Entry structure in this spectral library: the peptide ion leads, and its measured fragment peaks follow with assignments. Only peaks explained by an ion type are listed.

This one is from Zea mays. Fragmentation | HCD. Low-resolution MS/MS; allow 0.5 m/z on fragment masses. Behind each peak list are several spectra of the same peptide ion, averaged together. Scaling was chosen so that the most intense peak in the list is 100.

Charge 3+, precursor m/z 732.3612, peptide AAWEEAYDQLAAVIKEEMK
136.16 22 imm Y
143.15 12 b2
147.12 10 y1
159.05 100 imm W
278.11 14 y2
329.11 13 b3
407.12 12 y3
458.16 11 b4
536.26 11 y4
630.58 9 y11++
664.30 18 y5
688.00 13 y12++
769.58 21 y13++
777.38 21 y6
778.40 10 y6 13C
804.78 11 y14++
869.64 31 y15++
876.48 13 y7
934.12 31 y16++
947.50 25 y8
948.50 12 y8 13C
1018.57 38 y9
1019.54 21 y9 13C
1027.15 11 y17++
1131.62 14 y10
1132.56 8 y10 13C
1374.71 8 y12
Match confidence: 0.99

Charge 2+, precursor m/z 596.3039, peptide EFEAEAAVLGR
158.12 9 y1-NH3
175.13 22 y1
215.14 14 y2-NH3
249.14 75 a2
258.12 8 y5++
259.08 46 b2-H2O
277.17 21 b2
345.23 45 y3
388.25 40 b3-H2O
389.17 12 b3-H2O 13C
444.30 44 y4
445.31 16 y4 13C
459.29 21 b4-H2O
460.30 8 b4-H2O 13C
515.47 67 y5
516.43 24 y5 13C
586.46 100 y6
659.40 10 b6-H2O
697.46 11 y7-H2O
715.54 78 y7
716.49 47 y7 13C
786.53 81 y8
787.54 49 y8 13C
897.57 13 y9-H2O
915.57 50 y9
Match confidence: 0.99